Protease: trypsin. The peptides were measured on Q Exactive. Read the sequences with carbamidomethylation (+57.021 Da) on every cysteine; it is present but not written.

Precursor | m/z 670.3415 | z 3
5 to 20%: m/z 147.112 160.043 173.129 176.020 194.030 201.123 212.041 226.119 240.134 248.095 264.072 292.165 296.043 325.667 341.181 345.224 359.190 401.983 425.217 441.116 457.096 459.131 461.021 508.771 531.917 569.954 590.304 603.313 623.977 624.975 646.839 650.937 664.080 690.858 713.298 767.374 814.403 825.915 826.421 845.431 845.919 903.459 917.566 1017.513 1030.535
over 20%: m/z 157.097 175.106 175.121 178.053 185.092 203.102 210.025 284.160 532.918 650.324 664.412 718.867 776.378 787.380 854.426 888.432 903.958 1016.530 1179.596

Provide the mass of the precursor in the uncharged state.
Computed: 2008.003 Da. Method: (m/z − 1.00728) × 3.

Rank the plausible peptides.
1) TTVGVDGSLYKTHPQYSR | 99%

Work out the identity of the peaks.
157.097 internal VG
173.129 internal TV-CO
175.106 a2
175.121 y1
185.092 b2-H2O
201.123 internal TV
203.102 b2
226.119 internal PQ
284.160 b3-H2O
292.165 internal YK
325.667 y5^2+
341.181 b4-H2O
359.190 b4
425.217 y3
508.771 y8^2+
569.954 y15^3+
590.304 y9^2+
603.313 b12-NH3^2+
646.839 y10^2+
650.324 y5
718.867 y12^2+
767.374 y13-H2O^2+
776.378 y13^2+
787.380 y6
825.915 y14^2+
826.421 y14^2+ isotope
845.431 y15-H2O^2+
845.919 y15-NH3^2+
854.426 y15^2+
888.432 y7
903.958 y16^2+
1016.530 y8
1179.596 y9